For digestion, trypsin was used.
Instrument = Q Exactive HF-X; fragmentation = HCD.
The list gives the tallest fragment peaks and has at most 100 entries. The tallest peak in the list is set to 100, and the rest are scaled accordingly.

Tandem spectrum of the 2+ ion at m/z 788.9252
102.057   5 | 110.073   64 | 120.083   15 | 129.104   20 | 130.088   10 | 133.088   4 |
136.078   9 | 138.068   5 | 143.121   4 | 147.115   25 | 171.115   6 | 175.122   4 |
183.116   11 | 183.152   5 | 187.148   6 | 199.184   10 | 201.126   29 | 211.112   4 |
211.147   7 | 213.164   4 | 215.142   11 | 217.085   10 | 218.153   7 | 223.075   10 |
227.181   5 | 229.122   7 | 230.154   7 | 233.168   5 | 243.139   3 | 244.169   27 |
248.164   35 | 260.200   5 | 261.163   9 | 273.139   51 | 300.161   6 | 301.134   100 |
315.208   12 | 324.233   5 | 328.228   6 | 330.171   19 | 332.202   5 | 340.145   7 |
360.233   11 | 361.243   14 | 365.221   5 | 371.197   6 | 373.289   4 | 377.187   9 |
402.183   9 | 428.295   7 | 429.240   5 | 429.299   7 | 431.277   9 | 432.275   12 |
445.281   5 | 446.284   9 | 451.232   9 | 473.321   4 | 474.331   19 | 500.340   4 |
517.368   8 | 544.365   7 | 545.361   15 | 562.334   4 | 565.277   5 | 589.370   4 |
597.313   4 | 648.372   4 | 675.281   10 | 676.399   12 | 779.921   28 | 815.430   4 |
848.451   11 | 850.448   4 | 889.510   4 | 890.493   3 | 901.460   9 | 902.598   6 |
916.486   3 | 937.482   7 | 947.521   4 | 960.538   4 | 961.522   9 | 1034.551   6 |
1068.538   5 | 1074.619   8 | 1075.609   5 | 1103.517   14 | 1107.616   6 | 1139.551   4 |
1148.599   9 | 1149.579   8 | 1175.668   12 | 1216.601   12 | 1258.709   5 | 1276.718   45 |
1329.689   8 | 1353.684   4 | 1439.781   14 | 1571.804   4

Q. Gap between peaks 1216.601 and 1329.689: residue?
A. For a gap of 113.088, the match is leucine or isoleucine (L/I), with residue mass 113.084.

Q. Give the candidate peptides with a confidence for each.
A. HYTTGDLISDLITK
Reliability: very strong

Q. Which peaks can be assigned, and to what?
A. 110.073 is immonium H; 129.104 is y1-H2O; 130.088 is y1-NH3; 136.078 is immonium Y; 147.115 is y1; 183.116 is IS-H2O internal; 187.148 is IT-CO internal; 199.184 is LI-CO internal; 201.126 is IS internal; 215.142 is IT internal; 227.181 is LI internal; 229.122 is DL internal; 230.154 is y2-H2O; 248.164 is y2; 273.139 is a2; 301.134 is b2; 328.228 is LIT internal; 402.183 is b3; 429.240 is DLIS internal; 451.232 is b8++; 474.331 is y4; 675.281 is b6; 676.399 is y6; 779.921 is p-H2O++; 901.460 is b8; 1074.619 is y10; 1103.517 is b10; 1175.668 is y11; 1216.601 is b11; 1258.709 is y12-H2O; 1276.718 is y12; 1329.689 is b12; 1439.781 is y13

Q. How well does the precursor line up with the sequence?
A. That is an error of +13.6 ppm, since the calculated m/z is 788.9145.

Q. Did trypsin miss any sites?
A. It has none.

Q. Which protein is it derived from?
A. DUF2785 domain-containing protein (CNY62_05780, A0A291BXL7, Brochothrix thermosphacta), residues 63 to 76; it is shared, with other genes numbering 1.